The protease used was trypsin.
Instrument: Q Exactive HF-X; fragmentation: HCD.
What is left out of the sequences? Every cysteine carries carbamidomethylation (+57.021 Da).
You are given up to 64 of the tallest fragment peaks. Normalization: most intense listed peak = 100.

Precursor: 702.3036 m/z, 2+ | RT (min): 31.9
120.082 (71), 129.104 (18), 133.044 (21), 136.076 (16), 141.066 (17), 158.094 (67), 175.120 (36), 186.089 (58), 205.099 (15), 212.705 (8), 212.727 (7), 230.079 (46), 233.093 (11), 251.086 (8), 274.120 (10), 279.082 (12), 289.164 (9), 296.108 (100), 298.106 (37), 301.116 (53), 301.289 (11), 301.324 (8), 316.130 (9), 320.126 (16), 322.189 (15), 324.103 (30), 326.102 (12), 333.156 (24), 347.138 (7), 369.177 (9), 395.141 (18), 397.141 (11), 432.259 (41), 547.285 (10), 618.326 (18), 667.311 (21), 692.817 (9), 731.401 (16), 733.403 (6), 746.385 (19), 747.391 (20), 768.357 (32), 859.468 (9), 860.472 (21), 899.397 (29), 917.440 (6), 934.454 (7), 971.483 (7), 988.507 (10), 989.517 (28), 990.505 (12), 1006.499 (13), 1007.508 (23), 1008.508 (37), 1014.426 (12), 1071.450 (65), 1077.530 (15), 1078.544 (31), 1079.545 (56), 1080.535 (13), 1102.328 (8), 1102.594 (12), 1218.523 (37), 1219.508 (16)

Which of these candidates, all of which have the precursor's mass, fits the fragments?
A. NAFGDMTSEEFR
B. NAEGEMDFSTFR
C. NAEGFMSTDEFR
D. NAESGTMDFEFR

Option A: NAFGDMTSEEFR.

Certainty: 99%
Fragment assignments: 120.082: imm(F); 158.094: a2; 175.120: y1; 186.089: b2; 316.130: b3-17; 320.126: FGD internal; 322.189: y2; 333.156: b3; 667.311: y5; 768.357: y6; 899.397: y7; 1014.426: y8; 1071.450: y9; 1218.523: y10